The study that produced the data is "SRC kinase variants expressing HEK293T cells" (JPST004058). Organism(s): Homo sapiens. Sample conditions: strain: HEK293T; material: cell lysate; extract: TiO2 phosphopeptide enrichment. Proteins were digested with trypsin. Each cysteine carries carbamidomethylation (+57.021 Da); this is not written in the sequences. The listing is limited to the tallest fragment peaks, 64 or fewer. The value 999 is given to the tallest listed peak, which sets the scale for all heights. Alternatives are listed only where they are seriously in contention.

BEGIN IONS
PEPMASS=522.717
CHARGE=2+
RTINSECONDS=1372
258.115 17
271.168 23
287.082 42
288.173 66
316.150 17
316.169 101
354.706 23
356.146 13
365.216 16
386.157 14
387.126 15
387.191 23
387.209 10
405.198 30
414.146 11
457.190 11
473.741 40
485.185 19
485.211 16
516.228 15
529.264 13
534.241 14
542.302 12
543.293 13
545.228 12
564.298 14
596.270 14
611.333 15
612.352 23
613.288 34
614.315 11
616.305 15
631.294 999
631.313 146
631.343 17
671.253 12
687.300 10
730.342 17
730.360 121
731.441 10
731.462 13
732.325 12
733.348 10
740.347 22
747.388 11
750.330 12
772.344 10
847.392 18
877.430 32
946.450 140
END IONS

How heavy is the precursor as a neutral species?
By the relation M = (m/z − 1.00728) × 2, M is 1043.419 Da.

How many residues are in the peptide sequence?
The peptide has 8 residues.

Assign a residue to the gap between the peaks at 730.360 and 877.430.
Spacing 147.070 -> phenylalanine (F), residue mass 147.068.

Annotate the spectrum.
405.198 → y3
534.241 → y4
631.294 → y5
316.150 → y5 2+
730.360 → y6
877.430 → y7
414.146 → b3
387.191 → y3-H2O
516.228 → y4-H2O
613.288 → y5-H2O
316.169 → b3-H3PO4
287.082 → a2
356.146 → int PEE
485.185 → int PEEE

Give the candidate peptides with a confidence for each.
- S(ph)FVPEEEK 99%

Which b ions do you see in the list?
b3.

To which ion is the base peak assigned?
The peak at m/z 631.294 is assigned to y5, which represents the last 5 residues (PEEEK), charge 1+.

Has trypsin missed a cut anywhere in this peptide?
No missed cleavages.

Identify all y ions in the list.
y3, y4, y5, y6 and y7.